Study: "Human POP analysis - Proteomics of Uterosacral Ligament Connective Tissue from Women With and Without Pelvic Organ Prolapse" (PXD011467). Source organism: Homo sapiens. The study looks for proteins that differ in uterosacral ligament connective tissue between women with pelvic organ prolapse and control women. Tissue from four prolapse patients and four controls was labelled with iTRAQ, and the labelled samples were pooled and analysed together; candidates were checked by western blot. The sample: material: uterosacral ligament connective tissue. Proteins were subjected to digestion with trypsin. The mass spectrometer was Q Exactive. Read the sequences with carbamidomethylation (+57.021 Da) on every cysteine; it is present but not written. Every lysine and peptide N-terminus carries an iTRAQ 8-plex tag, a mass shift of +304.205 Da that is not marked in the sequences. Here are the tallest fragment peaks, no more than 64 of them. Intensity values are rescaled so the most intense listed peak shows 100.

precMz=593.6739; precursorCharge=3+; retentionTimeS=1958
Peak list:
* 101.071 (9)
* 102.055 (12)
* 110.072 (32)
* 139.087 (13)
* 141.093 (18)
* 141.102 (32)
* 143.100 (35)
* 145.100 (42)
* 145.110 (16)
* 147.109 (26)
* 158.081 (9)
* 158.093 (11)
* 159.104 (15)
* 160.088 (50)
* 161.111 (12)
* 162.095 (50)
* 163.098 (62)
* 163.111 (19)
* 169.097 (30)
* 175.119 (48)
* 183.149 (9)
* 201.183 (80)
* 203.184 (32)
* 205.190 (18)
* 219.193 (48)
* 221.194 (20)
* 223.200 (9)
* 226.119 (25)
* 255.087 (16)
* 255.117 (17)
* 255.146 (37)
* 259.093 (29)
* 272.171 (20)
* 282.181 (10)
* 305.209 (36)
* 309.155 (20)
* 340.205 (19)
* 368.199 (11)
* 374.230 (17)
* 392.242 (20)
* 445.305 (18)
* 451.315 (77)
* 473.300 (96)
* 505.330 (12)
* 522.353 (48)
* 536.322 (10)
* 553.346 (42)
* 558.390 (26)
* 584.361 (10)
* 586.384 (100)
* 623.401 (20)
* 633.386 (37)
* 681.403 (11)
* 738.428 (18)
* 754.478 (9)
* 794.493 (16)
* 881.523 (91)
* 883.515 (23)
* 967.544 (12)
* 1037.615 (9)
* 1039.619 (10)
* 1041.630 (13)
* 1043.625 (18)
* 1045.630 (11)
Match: PALPAGTEDTAK (almost certain)
Error: -2.1 ppm
Bond coverage: 7 of 11
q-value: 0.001
Measured neutral mass: 1778.000 Da
Matched peaks: 102.055 (E immonium), 226.119 (internal-PAG), 282.181 (internal-ALP), 305.209 (intact tag), 445.305 (a2), 451.315 (y1), 473.300 (b2), 505.330 (y2-NH3), 522.353 (y2), 558.390 (a3), 586.384 (b3), 623.401 (y3), 738.428 (y4), 754.478 (b5)